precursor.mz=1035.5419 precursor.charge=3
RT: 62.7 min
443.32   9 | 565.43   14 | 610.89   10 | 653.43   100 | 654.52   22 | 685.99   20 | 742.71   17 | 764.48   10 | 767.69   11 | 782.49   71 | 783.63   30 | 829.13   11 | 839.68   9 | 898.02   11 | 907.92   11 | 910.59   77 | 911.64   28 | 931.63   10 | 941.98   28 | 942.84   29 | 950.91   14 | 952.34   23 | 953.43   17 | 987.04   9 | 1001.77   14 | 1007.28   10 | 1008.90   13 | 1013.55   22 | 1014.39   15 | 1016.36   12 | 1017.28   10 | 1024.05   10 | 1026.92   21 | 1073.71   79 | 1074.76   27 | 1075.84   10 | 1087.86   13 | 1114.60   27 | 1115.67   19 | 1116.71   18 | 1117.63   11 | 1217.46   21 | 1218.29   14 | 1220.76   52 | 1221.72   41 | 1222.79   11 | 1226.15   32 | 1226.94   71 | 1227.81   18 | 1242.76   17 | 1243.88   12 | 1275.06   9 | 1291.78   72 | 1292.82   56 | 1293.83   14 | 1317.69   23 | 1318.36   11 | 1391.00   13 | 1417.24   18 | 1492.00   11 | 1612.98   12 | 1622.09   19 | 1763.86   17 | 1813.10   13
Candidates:
1. WQRPAQYAIQQLETVAFYKEPLGNPR with an M+1 precursor - 70%
2. WQRPAQYAIQ[Deamidated]QLETVAFYKEPLGNPR - 10%
3. WQRPAQYAIQQ[Deamidated]LETVAFYKEPLGNPR - 5%
Species: Trypanosoma brucei
Peaks accounted for (top candidate):
443.32 → y4
653.43 → y6
782.49 → y7
910.59 → y8
1073.71 → y9
1220.76 → y10
610.89 → y10 2+
1291.78 → y11
1492.00 → y13
931.63 → y16 2+
1087.86 → y19 2+
1114.60 → b9
1242.76 → b10
685.99 → b11 2+
742.71 → b12 2+
1612.98 → b13
1813.10 → b15
942.84 → b16 2+
1016.36 → b17 2+
1226.15 → b20 2+
1275.06 → b21 2+
764.48 → y7-H2O
898.02 → b15-H2O 2+
1007.28 → b17-H2O 2+
654.52 → y6 iso1
783.63 → y7 iso1
911.64 → y8 iso1
1074.76 → y9 iso1
1115.67 → b9 iso1
1221.72 → y10 iso1
1243.88 → b10 iso1
1292.82 → y11 iso1

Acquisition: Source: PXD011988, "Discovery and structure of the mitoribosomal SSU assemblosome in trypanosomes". The sample comes from Trypanosoma brucei brucei TREU927. Experimental condition: strain: TREU927; material: affinity-purified mitoribosomal small subunit assembly intermediate. Proteolysis was carried out with trypsin. Instrument = LTQ Orbitrap Elite. Fragment masses are of low resolution, good to about 0.5 m/z.